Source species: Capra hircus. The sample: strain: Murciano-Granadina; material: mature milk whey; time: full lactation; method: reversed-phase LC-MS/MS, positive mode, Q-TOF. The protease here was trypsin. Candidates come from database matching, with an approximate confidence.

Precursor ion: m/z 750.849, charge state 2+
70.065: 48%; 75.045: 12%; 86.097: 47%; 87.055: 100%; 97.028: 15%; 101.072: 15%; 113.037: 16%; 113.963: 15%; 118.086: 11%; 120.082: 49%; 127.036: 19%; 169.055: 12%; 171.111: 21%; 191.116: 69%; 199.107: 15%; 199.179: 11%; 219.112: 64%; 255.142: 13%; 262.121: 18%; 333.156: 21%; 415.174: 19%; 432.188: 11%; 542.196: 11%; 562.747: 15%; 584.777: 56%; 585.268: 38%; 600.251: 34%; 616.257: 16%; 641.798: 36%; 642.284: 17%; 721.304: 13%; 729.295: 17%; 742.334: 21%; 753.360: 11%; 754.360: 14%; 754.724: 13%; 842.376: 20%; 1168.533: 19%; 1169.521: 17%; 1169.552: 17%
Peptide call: AFNPTQLEGQC(cam)HV
P(correct): 99%
Mods: carbamidomethylation on C11; Elemental formula: C64H97N19O21S; Calculated monoisotopic mass: 1499.6827 Da; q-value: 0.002; Protein: Beta-lactoglobulin (LGB, P02756); Position in protein: 168-180; Protein's organism: Capra hircus; Neutral mass: 1499.683 Da; Termini: one end was not made by the enzyme
Annotated peaks:
70.065: 48% <P immonium>; 75.045: 12% <?>; 86.097: 47% <L/I immonium>; 87.055: 100% <N immonium>; 97.028: 15% <?>; 101.072: 15% <?>; 113.037: 16% <?>; 113.963: 15% <?>; 118.086: 11% <y1>; 120.082: 49% <F immonium>; 127.036: 19% <?>; 169.055: 12% <?>; 171.111: 21% <internal PT-CO>; 191.116: 69% <a2>; 199.107: 15% <internal PT>; 199.179: 11% <?>; 219.112: 64% <b2>; 255.142: 13% <y2>; 262.121: 18% <?>; 333.156: 21% <b3>; 415.174: 19% <y3>; 432.188: 11% <?>; 542.196: 11% <?>; 562.747: 15% <?>; 584.777: 56% <y10++>; 585.268: 38% <?>; 600.251: 34% <y5>; 616.257: 16% <?>; 641.798: 36% <y11++>; 642.284: 17% <b6-NH3>; 721.304: 13% <?>; 729.295: 17% <y6>; 742.334: 21% <precursor-NH3++>; 753.360: 11% <?>; 754.360: 14% <?>; 754.724: 13% <?>; 842.376: 20% <y7>; 1168.533: 19% <y10>; 1169.521: 17% <?>; 1169.552: 17% <?>